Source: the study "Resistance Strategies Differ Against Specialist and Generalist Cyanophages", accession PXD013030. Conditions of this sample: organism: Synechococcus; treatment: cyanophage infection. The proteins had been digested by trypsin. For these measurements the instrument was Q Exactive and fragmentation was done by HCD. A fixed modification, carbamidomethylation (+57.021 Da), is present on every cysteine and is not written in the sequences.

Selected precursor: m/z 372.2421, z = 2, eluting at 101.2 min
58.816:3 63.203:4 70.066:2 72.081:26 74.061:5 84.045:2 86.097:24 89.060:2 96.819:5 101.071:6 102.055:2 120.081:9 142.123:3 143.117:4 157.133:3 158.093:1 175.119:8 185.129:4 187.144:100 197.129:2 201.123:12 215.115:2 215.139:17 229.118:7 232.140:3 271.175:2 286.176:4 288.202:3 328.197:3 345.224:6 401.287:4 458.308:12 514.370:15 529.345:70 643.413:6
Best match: TIVAALR
Match confidence: 60%
Other candidates: TIAVALR - 5%
Measured neutral mass: 742.470 Da
Peak labels under the best match: [(175.119, "y1+"), (288.202, "y2+"), (529.345, "y5+"), (215.139, "b2+"), (158.093, "y1-NH3+"), (271.175, "y2-NH3+"), (197.129, "b2-H2O+"), (74.061, "a1+"), (187.144, "a2+"), (157.133, "internal AL-CO"), (185.129, "internal AL"), (72.081, "immonium V"), (86.097, "immonium L/I")]